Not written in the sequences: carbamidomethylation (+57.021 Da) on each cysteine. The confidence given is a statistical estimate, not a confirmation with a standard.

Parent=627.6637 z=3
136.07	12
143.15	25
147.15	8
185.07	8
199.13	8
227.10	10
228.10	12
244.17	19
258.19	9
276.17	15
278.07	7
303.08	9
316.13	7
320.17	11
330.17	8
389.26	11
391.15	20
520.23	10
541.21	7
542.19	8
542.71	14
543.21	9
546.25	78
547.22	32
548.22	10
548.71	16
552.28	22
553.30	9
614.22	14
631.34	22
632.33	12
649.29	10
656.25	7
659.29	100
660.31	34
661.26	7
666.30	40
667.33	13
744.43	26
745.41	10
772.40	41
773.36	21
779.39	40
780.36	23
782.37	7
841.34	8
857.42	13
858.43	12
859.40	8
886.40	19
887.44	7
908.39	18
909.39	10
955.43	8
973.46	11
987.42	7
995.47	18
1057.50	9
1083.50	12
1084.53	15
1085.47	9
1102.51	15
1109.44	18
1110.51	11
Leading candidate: YRPEIINSEINYLEK
Match probability: 99%
Precursor error: +0.7 ppm
Matched intensity: 72%
Cleavages seen: 12 of 14
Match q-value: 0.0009
Protein: C-methyltransferase (Tery_2265, Q112T1)
Precursor neutral mass: 1879.969 Da
Order not fixed by the main ion series: Y1-R2, P3-E4
Annotated peaks:
  136.07 immonium Y
  147.15 y1
  276.17 y2
  303.08 b2-NH3
  320.17 b2
  330.17 b5^2
  389.26 y3
  542.71 b9-H2O^2
  546.25 b4
  547.22 b4+i
  552.28 y4
  553.30 y4+i
  631.34 a5
  649.29 y5-NH3
  656.25 b11-H2O^2
  659.29 b5
  660.31 b5+i
  666.30 y5
  667.33 y5+i
  744.43 a6
  772.40 b6
  773.36 b6+i
  779.39 y6
  780.36 y6+i
  886.40 b7
  887.44 b7+i
  908.39 y7
  909.39 y7+i
  955.43 b8-H2O
  973.46 b8
  995.47 y8
  1084.53 b9-H2O
  1085.47 b9-H2O+i
  1102.51 b9
  1109.44 y9
  1110.51 y9+i

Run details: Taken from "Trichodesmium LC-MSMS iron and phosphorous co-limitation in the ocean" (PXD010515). Sample source (organism): Trichodesmium erythraeum IMS101. Digestion: trypsin. The measurements were made on Orbitrap Fusion. Fragment m/z values are accurate only to about 0.5.